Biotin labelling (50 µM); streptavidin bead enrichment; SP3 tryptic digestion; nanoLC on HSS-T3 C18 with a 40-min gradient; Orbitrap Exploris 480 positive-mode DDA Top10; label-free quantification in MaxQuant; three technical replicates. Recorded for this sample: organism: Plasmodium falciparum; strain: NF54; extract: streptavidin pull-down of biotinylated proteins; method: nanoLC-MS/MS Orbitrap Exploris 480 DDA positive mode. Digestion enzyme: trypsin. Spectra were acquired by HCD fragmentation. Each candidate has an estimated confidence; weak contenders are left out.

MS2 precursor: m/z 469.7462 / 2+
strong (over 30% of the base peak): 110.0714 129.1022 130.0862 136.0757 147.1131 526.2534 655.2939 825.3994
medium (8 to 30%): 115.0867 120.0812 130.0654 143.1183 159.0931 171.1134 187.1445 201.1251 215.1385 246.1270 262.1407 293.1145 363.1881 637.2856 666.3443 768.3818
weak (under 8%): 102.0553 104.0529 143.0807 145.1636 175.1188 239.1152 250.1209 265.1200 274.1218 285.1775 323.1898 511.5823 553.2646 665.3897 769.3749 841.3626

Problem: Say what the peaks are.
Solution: 102.0553 is immonium E, 129.1022 is y1-H2O, 130.0862 is y1-NH3, 136.0757 is immonium Y, 143.1183 is a2, 147.1131 is y1, 171.1134 is b2, 262.1407 is y2, 265.1200 is int(YT), 293.1145 is int(EY), 363.1881 is y3, 526.2534 is y4, 637.2856 is y5-H2O, 655.2939 is y5, 768.3818 is y6, 825.3994 is y7

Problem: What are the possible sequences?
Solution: LGIEYTDK - 99%